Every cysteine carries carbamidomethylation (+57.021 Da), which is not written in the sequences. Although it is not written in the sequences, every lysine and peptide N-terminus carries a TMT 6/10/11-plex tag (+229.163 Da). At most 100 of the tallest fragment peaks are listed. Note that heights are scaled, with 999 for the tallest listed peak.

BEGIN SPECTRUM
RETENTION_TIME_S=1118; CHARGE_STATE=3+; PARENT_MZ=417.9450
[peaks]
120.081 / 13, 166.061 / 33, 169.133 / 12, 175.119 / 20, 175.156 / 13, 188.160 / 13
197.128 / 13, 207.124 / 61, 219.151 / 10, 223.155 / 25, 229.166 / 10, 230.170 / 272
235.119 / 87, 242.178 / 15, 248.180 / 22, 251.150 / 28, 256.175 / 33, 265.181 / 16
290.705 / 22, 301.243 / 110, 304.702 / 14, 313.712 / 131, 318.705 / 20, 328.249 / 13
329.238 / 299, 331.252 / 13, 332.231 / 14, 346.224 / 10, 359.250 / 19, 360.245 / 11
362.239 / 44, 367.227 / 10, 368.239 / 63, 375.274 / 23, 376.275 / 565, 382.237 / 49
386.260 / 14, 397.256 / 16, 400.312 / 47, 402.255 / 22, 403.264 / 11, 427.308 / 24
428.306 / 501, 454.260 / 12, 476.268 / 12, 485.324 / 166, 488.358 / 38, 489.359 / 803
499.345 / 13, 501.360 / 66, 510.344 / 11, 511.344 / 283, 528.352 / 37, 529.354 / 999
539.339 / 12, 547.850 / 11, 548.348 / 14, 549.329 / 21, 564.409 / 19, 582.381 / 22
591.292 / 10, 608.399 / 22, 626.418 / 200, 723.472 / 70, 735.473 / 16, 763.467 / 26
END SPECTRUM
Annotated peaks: 376.28 is y1, 489.36 is y2, 313.71 is y3²⁺, 723.47 is y4, 362.24 is y4²⁺, 329.24 is b1, 428.31 is b2, 529.35 is b3, 763.47 is b5, 382.24 is b5²⁺, 359.25 is y1-NH3, 511.34 is b3-H2O, 608.40 is b4-H2O, 301.24 is a1, 400.31 is a2, 501.36 is a3, 735.47 is a5, 207.12 is internal PH-CO, 223.16 is internal HL-CO, 235.12 is internal PH, 251.15 is internal HL, 230.17 is cleaved tag
Proposed sequence: VVTPHLK
ID confidence: 99%
PTMs: only the fixed ones
Formula: C53[13C]8H104N12[15N]2O13
Calculated monoisotopic mass: 1250.8116 Da
Mass error: +1.2 ppm
Bond coverage: 6 of 6
Observed mass: 1250.813 Da
Order not fixed by the main ion series: none

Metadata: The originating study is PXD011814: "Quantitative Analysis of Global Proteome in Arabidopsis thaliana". Sample species: Arabidopsis thaliana. Recorded for this sample: material: seedling. Proteolysis was carried out with trypsin. How were the spectra acquired? On Q Exactive, using HCD.